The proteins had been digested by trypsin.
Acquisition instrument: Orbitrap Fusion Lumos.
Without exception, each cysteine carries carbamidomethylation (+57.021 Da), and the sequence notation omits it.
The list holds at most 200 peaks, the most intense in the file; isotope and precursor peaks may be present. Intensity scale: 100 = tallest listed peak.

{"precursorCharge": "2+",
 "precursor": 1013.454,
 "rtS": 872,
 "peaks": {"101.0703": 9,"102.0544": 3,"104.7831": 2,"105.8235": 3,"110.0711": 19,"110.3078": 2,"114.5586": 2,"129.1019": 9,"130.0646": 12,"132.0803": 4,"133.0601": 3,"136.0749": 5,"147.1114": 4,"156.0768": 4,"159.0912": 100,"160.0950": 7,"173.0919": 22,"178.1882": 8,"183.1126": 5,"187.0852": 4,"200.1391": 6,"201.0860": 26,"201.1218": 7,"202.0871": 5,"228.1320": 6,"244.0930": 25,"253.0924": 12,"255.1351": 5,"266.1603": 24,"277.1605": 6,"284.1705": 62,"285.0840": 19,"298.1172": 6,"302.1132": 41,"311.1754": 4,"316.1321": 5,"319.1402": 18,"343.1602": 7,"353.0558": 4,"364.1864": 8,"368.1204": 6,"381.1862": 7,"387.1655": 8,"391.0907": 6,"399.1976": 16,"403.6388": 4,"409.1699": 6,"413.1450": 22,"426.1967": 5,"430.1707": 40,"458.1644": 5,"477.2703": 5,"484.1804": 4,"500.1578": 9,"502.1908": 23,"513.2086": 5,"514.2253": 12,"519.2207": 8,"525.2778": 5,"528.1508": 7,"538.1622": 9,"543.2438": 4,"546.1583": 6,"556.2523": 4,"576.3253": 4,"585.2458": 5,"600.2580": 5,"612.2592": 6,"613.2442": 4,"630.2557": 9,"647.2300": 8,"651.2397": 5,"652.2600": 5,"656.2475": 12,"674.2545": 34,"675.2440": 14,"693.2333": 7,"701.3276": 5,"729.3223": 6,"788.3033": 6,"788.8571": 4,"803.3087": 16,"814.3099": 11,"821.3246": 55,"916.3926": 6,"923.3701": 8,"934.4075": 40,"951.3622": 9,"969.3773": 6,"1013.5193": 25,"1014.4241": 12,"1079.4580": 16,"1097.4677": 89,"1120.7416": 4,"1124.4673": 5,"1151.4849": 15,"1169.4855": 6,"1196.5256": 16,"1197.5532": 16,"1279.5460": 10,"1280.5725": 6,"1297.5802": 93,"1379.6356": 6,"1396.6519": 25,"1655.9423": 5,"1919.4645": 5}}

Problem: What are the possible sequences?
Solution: AEWDQVTVYLFCDDHK (99%)

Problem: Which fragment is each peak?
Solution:
imm(Q)	101.0703
imm(E)	102.0544
imm(H)	110.0711
y1-H2O	129.1019
imm(Y)	136.0749
y1	147.1114
imm(W)	159.0912
imm(W) isotope	160.0950
a2	173.0919
internal VT-H2O	183.1126
internal QV-CO	200.1391
b2	201.0860
internal VT	201.1218
b2 isotope	202.0871
internal QV	228.1320
internal DQ	244.0930
internal DH	253.0924
y2-H2O	266.1603
y2	284.1705
internal WD	302.1132
internal DQV	343.1602
internal TVY	364.1864
internal DDH	368.1204
y3-H2O	381.1862
b3	387.1655
internal CDD	391.0907
y3	399.1976
internal WDQ	430.1707
internal TVYL	477.2703
b4-H2O	484.1804
b4	502.1908
y4	514.2253
internal CDDH	528.1508
internal FCDD	538.1622
b5	630.2557
y5-H2O	656.2475
y5	674.2545
a6	701.3276
b6	729.3223
y6-H2O	803.3087
y6	821.3246
y7-H2O	916.3926
y7	934.4075
y8-H2O	1079.4580
y8	1097.4677
y9	1196.5256
y10-NH3	1280.5725
y10	1297.5802
y11-NH3	1379.6356
y11	1396.6519

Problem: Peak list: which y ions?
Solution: y1, y2, y3, y4, y5, y6, y7, y8, y9, y10 and y11.